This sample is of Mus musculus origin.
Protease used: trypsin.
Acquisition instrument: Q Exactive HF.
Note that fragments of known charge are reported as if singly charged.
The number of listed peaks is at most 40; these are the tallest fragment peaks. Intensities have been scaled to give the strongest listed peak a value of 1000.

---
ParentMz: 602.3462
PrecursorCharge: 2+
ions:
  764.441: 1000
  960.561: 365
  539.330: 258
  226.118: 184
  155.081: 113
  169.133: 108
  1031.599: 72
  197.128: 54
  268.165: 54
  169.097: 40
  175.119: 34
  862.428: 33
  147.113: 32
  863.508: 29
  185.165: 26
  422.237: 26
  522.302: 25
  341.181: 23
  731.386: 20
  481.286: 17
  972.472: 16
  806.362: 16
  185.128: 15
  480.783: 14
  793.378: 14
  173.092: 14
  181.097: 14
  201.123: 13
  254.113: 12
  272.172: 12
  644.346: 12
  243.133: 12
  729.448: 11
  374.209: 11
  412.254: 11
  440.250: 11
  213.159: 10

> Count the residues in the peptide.
12 residues in total.

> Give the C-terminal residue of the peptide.
R, that is, arginine.

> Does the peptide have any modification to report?
Modifications to report: none.

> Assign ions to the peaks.
175.119 y(1) +R, 539.330 y(5), 764.441 y(7) +PQ, 863.508 y(8) +V, 960.561 y(9) +P, 480.783 y(9)++, 1031.599 y(10) +A, 173.092 b(2) +AT, 341.181 b(4) +AP, 440.250 b(5) +V, 522.302 y(5)-NH3, 374.209 y(7)-NH3++, 155.081 b(2)-H2O, 226.118 b(3)-H2O, 422.237 b(5)-H2O, 412.254 a(5), 169.097 AP internal, 169.133 PV-CO internal, 197.128 PV internal, 268.165 APV internal, 481.286 y(9)++ 13C

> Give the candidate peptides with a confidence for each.
1. ATAPVPQPGPIR, confident

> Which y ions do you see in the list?
y1, y5, y7, y8, y9 and y10.

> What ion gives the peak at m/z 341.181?
It is b(4) at m/z 341.181: the first 4 residues (ATAP), charge 1+.